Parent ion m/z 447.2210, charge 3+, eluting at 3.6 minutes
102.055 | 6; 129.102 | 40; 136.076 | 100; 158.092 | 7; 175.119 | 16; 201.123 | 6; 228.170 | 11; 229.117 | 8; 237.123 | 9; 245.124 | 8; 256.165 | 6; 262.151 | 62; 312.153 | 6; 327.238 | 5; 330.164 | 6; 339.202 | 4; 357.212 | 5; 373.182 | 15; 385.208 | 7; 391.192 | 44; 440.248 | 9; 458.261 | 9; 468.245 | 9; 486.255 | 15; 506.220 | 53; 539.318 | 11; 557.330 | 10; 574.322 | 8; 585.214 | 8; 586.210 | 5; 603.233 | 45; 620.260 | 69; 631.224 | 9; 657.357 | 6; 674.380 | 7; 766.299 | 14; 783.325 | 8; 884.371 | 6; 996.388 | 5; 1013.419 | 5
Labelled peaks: Y immonium (136.076) | y(5) (620.260) | y(2) (262.151) | y(4) (506.220) | y(5)-NH3 (603.233) | y(3) (391.192) | y(1) (175.119) | y(3)-H2O (373.182) | y(6)-NH3 (766.299) | b(2) (228.170) | b(5)-H2O (539.318) | b(5) (557.330) | internal KVET (458.261) | y(2)-NH3 (245.124) | internal VE (229.117) | y(6) (783.325) | y(1)-NH3 (158.092) | internal VE-CO (201.123) | y(7) (884.371) | internal VET-H2O (312.153) | E immonium (102.055) | internal VET (330.164) | internal KVE (357.212) | y(8)-NH3 (996.388) | b(3) (327.238) | y(8) (1013.419) | internal KVE-H2O (339.202)
Candidate peptides:
1. VKVETYNDESR: 98%
PTMs: none
Elemental formula: C56H90N16O22
Cleavages seen: 9 of 10
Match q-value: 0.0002
Neutral mass: 1338.641 Da
Residues the ladder does not order: V1-K2

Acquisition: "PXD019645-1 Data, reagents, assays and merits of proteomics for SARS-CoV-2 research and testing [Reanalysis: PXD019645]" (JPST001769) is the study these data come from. Proteins were digested with trypsin. Measurements were performed with Orbitrap Fusion Lumos as the instrument.